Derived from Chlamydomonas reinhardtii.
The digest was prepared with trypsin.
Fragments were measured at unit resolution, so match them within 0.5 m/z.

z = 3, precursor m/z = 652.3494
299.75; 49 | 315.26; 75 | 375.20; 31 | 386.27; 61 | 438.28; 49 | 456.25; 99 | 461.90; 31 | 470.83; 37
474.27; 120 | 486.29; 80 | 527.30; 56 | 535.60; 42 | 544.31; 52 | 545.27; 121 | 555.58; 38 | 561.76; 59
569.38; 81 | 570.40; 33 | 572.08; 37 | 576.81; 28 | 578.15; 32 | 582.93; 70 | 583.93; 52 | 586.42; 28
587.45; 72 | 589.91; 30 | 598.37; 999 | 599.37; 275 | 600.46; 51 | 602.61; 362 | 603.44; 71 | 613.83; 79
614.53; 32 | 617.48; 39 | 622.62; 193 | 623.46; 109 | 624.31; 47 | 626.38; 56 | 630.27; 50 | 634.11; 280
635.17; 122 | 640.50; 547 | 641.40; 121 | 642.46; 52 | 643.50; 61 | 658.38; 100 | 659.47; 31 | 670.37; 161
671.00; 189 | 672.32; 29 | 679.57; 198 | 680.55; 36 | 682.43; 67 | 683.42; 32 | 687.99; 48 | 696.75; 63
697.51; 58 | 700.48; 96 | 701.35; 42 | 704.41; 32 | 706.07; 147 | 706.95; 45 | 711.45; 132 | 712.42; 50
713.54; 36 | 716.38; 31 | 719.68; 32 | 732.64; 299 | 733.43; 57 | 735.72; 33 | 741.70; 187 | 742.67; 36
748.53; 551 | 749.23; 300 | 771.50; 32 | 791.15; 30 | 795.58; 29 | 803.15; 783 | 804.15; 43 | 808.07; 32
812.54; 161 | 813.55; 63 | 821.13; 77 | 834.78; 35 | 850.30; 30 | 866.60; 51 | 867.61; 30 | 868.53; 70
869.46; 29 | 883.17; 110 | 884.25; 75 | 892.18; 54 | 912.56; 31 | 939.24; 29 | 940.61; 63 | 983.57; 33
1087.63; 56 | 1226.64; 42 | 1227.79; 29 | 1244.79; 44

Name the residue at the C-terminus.
Lysine, written K.

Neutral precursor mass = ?
It is 1954.026 Da, since (m/z − 1.00728) × 3 gives that value.

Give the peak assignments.
y3 +PAK 315.26, y4 +A 386.27, y6 +PD 598.37, y7 +L 711.45, y8 +T 812.54, y9 +Q 940.61, y9(2+) 470.83, y10 +F 1087.63, y10(2+) 544.31, y13(2+) +LPI 706.07, y14(2+) +A 741.70, y15(2+) +V 791.15, b4 375.20, b5 +V 474.27, b6 +A 545.27, b7 +L 658.38, b9 +PI 868.53, b12 +FQT 1244.79, b13(2+) +L 679.57, y14-H2O(2+) 732.64, y17-H2O(2+) 883.17, b5-H2O 456.25, b6-H2O 527.30, b13-H2O(2+) 670.37, y12-H2O(2+) or b7-H2O 640.50, y6 13C 599.37, b7 13C 659.47, y7 13C 712.42, y8 13C 813.55

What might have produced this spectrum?
1) TADSVALPIFQTLPDAPAK (0.99)